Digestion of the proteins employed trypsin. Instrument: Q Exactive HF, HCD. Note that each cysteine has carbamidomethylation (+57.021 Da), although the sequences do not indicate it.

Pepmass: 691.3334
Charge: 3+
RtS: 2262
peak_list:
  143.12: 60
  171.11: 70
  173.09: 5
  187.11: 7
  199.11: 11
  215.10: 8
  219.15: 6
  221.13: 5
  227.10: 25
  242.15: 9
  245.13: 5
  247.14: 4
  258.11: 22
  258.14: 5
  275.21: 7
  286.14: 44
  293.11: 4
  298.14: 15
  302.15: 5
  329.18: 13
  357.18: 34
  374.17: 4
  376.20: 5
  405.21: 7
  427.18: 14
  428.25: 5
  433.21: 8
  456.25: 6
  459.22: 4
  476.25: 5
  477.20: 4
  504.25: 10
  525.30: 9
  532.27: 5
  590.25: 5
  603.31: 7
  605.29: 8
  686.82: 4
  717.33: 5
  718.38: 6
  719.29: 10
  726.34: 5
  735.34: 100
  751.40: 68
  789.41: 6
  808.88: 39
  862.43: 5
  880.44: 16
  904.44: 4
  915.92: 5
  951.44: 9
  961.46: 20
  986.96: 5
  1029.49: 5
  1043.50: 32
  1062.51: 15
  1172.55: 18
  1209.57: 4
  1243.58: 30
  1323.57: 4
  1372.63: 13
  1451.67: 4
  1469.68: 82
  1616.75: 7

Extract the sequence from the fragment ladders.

Neutral mass 2070.978 Da (precursor m/z 691.3334, 3+).

Start at 19.018 (water plus a proton) and follow the y series from the C-terminus:
y2 275.21: +256.19 = a mass that would fit K + K
y4 525.30: +250.09 = a gap that may be S + Y (this step gives no order)
y6 751.40: +226.10 = a gap that may be E + P (this step gives no order)
y7 880.44: +129.04 = E
y8 1043.50: +163.06 = Y
y9 1172.55: +129.05 = E
y10 1243.58: +71.03 = A
y11 1372.63: +129.05 = E
y12 1469.68: +97.05 = P
y13 1616.75: +147.07 = F
Final y -> MH+: 455.24 = a stretch that the mass alone does not identify

For the b series, read from the N-terminus and start from a proton (1.007):
b2 171.11: +170.10 = a gap that may be A + V, or G + L/I (this step gives no order)
b3 242.15: +71.04 = A
b4 357.18: +115.03 = D
b5 456.25: +99.07 = V
b6 603.31: +147.06 = F
b(n) 1029.49: +426.18 = a stretch that the mass alone does not identify

From these steps alone: [gap 170.10]ADVFPEAEYE[gap 226.10][gap 250.09][gap 256.19].

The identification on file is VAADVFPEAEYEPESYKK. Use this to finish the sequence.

170.10: VA, 170.106 by calculation
226.10: PE, 226.095 by calculation
250.09: SY, 250.095 by calculation
256.19: KK, 256.190 by calculation
The peptide's calculated mass is 2070.979 Da.

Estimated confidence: high, 99%
Annotated peaks: 143.12 -> a2 | 171.11 -> b2 | 187.11 -> int DV-28 | 199.11 -> int PE-28 | 215.10 -> int DV | 219.15 -> int VF-28 | 227.10 -> int PE | 242.15 -> b3 | 245.13 -> int FP | 247.14 -> int VF | 258.11 -> int AAD | 275.21 -> y2 | 286.14 -> int ADV | 293.11 -> int EY | 298.14 -> int PEA | 329.18 -> a4 | 357.18 -> b4 | 374.17 -> int FPE | 376.20 -> y6(2+) | 427.18 -> int PEAE | 428.25 -> a5 | 433.21 -> int ADVF | 456.25 -> b5 | 459.22 -> int DVFP | 477.20 -> int PESY | 525.30 -> y4 | 590.25 -> int PEAEY | 603.31 -> b6 | 605.29 -> int PESYK | 686.82 -> y11(2+) | 719.29 -> int PEAEYE | 726.34 -> y12-18(2+) | 735.34 -> y12(2+) | 751.40 -> y6 | 808.88 -> y13(2+) | 862.43 -> y7-18 | 880.44 -> y7 | 915.92 -> y15(2+) | 951.44 -> y16(2+) | 986.96 -> y17(2+) | 1029.49 -> b10 | 1043.50 -> y8 | 1172.55 -> y9 | 1243.58 -> y10 | 1372.63 -> y11 | 1451.67 -> y12-18 | 1469.68 -> y12 | 1616.75 -> y13